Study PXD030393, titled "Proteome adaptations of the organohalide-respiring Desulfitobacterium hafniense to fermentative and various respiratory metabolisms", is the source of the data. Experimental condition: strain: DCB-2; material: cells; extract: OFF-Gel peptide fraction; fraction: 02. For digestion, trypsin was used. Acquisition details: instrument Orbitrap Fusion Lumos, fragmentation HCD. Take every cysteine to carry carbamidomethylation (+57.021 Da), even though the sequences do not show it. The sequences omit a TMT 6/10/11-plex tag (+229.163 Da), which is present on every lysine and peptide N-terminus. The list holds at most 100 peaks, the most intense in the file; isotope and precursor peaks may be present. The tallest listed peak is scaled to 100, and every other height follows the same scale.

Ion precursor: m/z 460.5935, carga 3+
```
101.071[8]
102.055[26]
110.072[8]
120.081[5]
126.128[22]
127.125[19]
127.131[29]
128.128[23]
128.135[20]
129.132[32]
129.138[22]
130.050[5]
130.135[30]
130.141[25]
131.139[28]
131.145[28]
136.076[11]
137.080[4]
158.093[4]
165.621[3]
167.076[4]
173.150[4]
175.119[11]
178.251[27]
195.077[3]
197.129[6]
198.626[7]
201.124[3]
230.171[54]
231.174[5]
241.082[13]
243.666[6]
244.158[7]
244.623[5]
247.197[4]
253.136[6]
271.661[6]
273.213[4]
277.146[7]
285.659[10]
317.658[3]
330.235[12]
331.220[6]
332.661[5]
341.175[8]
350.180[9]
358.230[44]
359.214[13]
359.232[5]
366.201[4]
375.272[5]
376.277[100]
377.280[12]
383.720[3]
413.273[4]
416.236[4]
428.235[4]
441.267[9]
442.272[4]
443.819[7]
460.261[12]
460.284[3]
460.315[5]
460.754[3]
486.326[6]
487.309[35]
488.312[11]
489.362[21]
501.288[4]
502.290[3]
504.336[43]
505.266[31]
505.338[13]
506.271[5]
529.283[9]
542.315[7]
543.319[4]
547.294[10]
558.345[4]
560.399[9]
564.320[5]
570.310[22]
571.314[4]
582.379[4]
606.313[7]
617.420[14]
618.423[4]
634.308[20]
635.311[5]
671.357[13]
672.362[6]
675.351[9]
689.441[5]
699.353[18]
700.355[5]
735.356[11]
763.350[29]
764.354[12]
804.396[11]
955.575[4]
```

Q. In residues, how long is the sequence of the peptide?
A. 7 amino acid residues.

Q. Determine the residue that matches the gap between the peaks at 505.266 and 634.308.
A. Gap of 129.042 observed, consistent with residue mass 129.043 for glutamate (E).

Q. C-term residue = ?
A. K, lysine.

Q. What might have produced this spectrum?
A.
1. QM[Oxidation]EELQK (99%)

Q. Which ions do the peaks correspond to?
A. 376.277 y1, 230.171 whole tag, 358.230 b1, 504.336 y2, 487.309 y2-NH3, 129.132 reporter ion, 505.266 b2, 130.135 reporter ion, 127.131 reporter ion, 763.350 b4, 131.139 reporter ion, 131.145 reporter ion, 102.055 imm(E), 130.141 reporter ion, 128.128 reporter ion, 570.310 b3-CH4SO, 126.128 reporter ion, 129.138 reporter ion, 128.135 reporter ion, 634.308 b3, 127.125 reporter ion, 699.353 b4-CH4SO, 617.420 y3, 505.338 y2 M+1, 764.354 b4 M+1, 377.280 y1 M+1, 330.235 a1, 735.356 a4, 488.312 y2-NH3 M+1, 441.267 b2-CH4SO, 101.071 imm(Q), 244.158 y2-NH3 2+, 606.313 a3, 486.326 y2-H2O, 506.271 b2 M+1, 359.232 b1 M+1, 700.355 b4-CH4SO M+1, 231.174 whole tag M+1, 635.311 b3 M+1, 442.272 b2-CH4SO M+1, 618.423 y3 M+1, 571.314 b3-CH4SO M+1

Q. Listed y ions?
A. y1, y2 and y3.

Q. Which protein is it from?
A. Transcriptional regulator, MerR family (Dhaf_3923, B8FSF0), residues 97 to 103.